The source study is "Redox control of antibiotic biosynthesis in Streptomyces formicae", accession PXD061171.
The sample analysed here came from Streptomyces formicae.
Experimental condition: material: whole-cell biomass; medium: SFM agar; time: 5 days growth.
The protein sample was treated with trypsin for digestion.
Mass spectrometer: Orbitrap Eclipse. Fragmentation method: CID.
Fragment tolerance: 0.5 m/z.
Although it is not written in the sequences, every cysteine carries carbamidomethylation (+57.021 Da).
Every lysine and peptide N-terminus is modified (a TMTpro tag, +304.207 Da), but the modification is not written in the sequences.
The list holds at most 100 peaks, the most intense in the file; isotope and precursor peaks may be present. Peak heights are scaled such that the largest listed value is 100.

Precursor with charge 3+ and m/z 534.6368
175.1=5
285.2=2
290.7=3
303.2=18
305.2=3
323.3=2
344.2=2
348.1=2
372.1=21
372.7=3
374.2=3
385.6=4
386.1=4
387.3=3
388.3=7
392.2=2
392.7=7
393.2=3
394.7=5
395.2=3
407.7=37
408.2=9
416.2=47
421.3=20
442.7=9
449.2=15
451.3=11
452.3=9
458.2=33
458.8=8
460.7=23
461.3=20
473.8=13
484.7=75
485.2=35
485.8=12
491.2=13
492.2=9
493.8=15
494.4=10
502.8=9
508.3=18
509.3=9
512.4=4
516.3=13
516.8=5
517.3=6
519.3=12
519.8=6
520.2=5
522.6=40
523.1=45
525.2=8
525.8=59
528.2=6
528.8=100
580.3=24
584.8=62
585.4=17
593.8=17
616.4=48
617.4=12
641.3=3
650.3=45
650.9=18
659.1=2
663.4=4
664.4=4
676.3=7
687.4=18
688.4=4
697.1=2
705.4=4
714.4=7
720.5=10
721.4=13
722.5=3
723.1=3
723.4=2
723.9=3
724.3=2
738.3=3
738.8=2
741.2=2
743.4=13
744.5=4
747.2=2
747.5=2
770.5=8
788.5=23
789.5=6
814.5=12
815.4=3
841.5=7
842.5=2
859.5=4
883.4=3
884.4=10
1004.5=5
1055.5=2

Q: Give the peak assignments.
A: 175.1 y(1) +R, 303.2 y(2) +Q, 416.2 y(3) +L, 616.4 y(5) +SL, 687.4 y(6) +A, 788.5 y(7) +T, 394.7 y(7)++, 859.5 y(8) +A, 580.3 b(2) +FQ, 743.4 b(3) +Y, 814.5 b(4) +A, 407.7 b(4)++, 458.2 b(5)++ +T, 493.8 b(6)++ +A, 593.8 b(8)++ +SL, 650.3 b(9)++ +L, 714.4 b(10)++ +Q, 770.5 y(7)-H2O, 841.5 y(8)-H2O, 421.3 y(8)-H2O++, 1004.5 y(9)-H2O, 502.8 y(9)-H2O++, 449.2 b(5)-H2O++, 484.7 b(6)-H2O++, 584.8 b(8)-H2O++, 528.8 prec-H2O+++, 617.4 y(5) isotope, 688.4 y(6) isotope, 744.5 b(3) isotope, 789.5 y(7) isotope, 815.4 b(4) isotope

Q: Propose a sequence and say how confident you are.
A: FQYATASLLQR, 99%

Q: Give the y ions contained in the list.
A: y1, y2, y3, y5, y6, y7 and y8.